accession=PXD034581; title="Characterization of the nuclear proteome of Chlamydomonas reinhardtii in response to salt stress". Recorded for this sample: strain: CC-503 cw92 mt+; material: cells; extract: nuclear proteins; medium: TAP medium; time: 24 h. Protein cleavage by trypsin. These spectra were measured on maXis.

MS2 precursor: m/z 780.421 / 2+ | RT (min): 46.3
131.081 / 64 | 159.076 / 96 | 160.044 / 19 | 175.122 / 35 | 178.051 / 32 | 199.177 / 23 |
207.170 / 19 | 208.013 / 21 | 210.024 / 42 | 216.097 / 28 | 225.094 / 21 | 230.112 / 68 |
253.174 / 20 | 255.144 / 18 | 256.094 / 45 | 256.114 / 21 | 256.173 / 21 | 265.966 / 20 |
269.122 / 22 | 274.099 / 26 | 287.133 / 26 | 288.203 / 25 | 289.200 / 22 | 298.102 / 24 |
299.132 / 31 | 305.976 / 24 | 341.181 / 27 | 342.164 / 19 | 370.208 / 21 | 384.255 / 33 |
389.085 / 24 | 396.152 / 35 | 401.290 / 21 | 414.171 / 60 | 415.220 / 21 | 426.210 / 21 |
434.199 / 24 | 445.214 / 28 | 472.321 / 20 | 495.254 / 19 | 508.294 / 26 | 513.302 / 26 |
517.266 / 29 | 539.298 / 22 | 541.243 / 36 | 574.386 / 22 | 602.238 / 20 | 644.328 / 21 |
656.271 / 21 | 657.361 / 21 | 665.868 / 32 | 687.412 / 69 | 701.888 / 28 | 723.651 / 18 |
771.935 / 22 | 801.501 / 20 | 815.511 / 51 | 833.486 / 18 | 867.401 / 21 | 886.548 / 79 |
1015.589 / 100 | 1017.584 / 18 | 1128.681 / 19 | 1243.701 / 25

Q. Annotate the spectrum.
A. 1015.59 -> y9, 159.08 -> b2, 886.55 -> y8, 687.41 -> y6, 230.11 -> b3, 131.08 -> a2, 815.51 -> y7, 175.12 -> y1, 384.26 -> y3-NH3, 665.87 -> y12^2, 299.13 -> b4-H2O, 216.10 -> int NT, 287.13 -> int NTA, 508.29 -> y9^2, 288.20 -> y2, 1243.70 -> y11, 269.12 -> int NTA-H2O, 401.29 -> y3, 657.36 -> y12-NH3^2, 472.32 -> y4, 1128.68 -> y10

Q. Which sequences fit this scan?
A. SAASDLEAKNTALIR (0.99)

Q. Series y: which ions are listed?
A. y1, y2, y3, y4, y6, y7, y8, y9, y10, y11 and y12.

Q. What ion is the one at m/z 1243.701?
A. Identity of m/z 1243.701: y11 - the last 11 residues (DLEAKNTALIR), charge 1+.